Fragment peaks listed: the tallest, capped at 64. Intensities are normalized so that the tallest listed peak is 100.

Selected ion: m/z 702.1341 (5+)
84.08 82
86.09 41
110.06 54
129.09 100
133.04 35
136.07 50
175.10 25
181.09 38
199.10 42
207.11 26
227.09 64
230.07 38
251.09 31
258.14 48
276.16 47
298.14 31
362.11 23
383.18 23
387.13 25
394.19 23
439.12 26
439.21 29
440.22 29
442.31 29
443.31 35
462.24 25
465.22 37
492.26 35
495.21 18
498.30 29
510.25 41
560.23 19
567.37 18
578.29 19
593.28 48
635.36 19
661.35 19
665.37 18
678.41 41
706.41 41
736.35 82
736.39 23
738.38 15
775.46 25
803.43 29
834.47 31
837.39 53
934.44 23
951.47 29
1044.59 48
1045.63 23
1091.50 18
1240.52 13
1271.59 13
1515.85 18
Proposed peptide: KLGGAAHAQPIKLDYC(+57.02)SNC(+57.02)NDELNTPEAYEK
Confidence: 0.90
Chemical formula: C149H232N42O52S2
Calculated mass: 3505.6242 Da
Mass error: +2.8 ppm
Intensity explained: 26%
Bonds covered: 9 of 30
Species: Bacillus subtilis
Neutral mass: 3505.634 Da
Order taken from the database: K1-A6, P10-I11, K12-N24, P26-E27, Y29-K31
Peaks accounted for: y3 = 439.21, y4 = 510.25, y6 = 736.35, y7 = 837.39, b6 = 498.30, b7 = 635.36, b8 = 706.41, b9 = 834.47, b11 = 1044.59, b20-NH3++ = 1091.50, int PEA = 298.14, int C(+57.02)SN = 362.11, imm. C(cam) = 133.04

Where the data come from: Organism: Bacillus subtilis. Experimental condition: extract: phosphopeptide enrichment. The sample was digested using trypsin. Instrument | TripleTOF 5600.